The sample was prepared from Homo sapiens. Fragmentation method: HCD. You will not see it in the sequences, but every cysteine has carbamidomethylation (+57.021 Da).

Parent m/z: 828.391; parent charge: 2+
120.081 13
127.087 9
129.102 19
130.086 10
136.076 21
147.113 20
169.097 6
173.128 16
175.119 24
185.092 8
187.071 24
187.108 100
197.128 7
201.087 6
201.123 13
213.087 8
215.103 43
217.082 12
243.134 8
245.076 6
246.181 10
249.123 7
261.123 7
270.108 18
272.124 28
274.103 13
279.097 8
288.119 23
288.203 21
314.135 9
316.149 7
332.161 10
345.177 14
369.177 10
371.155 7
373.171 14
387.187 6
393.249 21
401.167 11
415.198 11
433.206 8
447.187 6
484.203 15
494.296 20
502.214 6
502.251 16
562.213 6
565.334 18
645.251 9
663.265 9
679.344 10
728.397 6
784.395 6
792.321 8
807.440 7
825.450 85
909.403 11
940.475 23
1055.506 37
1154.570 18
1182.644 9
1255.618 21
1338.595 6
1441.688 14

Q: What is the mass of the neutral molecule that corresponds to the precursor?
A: M = (m/z − 1.00728) × 2 = 1654.767 Da.

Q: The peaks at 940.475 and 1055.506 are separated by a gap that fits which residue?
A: Delta = 115.031; match: aspartate (D) (residue mass 115.027).

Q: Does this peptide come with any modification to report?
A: Yes. On the peptide: deamidation on Q4.

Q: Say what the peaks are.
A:
| m/z | ion |
|---|---|
| 147.113 | y(1) |
| 246.181 | y(2) |
| 393.249 | y(3) |
| 494.296 | y(4) |
| 565.334 | y(5) |
| 728.397 | y(6) |
| 825.450 | y(7) |
| 940.475 | y(8) |
| 1055.506 | y(9) |
| 1154.570 | y(10) |
| 1255.618 | y(11) |
| 1441.688 | y(13) |
| 215.103 | b(2) |
| 272.124 | b(3) |
| 401.167 | b(4) |
| 502.214 | b(5) |
| 129.102 | y(1)-H2O |
| 130.086 | y(1)-NH3 |
| 807.440 | y(7)-H2O |
| 484.203 | b(5)-H2O |
| 187.108 | a(2) |
| 373.171 | a(4) |
| 173.128 | internal TV-CO |
| 185.092 | internal DP-CO |
| 187.071 | internal GQ[Deamidated] |
| 201.123 | internal TV |
| 213.087 | internal DP |
| 249.123 | internal TF |
| 261.123 | internal PY |
| 270.108 | internal GQ[Deamidated]T-H2O |
| 288.119 | internal GQ[Deamidated]T |
| 316.149 | internal TVD |
| 332.161 | internal PYA |
| 387.187 | internal VGQ[Deamidated]T |
| 433.206 | internal PYAT |
| 447.187 | internal DPYA |
| 679.344 | internal PYATFV |
| 120.081 | imm. F |
| 136.076 | imm. Y |

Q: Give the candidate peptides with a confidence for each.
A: DVGQ[Deamidated]TVDDPYATFVK [0.99]